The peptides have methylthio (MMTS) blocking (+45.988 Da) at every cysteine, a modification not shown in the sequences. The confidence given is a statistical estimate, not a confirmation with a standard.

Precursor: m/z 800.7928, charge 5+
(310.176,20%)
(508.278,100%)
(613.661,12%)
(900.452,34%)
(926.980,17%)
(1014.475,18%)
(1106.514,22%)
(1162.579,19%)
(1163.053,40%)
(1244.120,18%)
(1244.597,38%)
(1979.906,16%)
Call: VLQNGGDKLETM(+15.99)PLYLEDDIR(+0.98)PDIKDDIYDPTYK (outside chance, 20%) / VLQN(+0.98)GGDKLETM(+15.99)PLYLEDDIRPDIKDDIYDPTYK (outside chance, 5%) / none of these (favoured, 75%)
Peak labels for the leading candidate:
310.18 → y2
508.28 → y4
1014.48 → y8
926.98 → y15^2+
1106.51 → y18^2+
1163.05 → y19^2+
1244.60 → y20^2+

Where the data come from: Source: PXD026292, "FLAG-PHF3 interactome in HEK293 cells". The material is from Homo sapiens. Recorded for this sample: strain: HEK293T; material: cells (anti-FLAG immunoprecipitate); time: 48 h after transfection; extract: glycine eluate, trypsin digest. Digestion was done with trypsin. The instrument was Q Exactive, and the fragmentation method was HCD.